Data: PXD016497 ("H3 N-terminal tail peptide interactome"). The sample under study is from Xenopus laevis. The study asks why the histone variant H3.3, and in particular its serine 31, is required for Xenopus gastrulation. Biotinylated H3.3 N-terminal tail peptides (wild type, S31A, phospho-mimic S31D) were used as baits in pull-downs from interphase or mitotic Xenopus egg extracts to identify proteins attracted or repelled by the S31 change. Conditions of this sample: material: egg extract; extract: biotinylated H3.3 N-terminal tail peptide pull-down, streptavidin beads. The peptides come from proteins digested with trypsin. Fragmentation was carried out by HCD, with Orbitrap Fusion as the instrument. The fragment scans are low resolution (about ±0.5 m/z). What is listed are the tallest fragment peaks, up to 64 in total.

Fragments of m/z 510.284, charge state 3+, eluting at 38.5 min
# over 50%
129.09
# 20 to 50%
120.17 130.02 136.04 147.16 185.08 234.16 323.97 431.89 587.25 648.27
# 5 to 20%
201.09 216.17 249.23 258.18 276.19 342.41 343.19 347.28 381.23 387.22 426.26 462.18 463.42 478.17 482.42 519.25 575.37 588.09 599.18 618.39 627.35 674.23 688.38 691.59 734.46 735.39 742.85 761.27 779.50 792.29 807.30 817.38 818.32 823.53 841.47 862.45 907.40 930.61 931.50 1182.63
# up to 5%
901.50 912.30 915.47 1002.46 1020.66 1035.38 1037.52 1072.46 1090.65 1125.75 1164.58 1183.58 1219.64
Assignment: FKEGHLEIIDISK
Confidence: almost certain
Not ruled out: none close
Formula: C70H113N17O21; Calculated monoisotopic mass: 1527.8297 Da; Bonds covered: 9 of 12; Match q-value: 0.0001; Measured neutral mass: 1527.830 Da; Residues the ladder does not order: E3-H5, I9-D10
Peak identities:
imm F 120.17
y1-18 129.09
y1 147.16
y2-18 216.17
y2 234.16
b2-18 258.18
b2 276.19
y3 347.28
b3-18 387.22
b4 or y4 462.18
b8^2 478.17
y5 575.37
b5 599.18
y11-18^2 618.39
y11^2 627.35
b11^2 648.27
y6 688.38
y12^2 691.59
y7 817.38
y7 isotope 818.32
b7 841.47
y8 930.61
b10-18 1164.58
b10 1182.63
b10 isotope 1183.58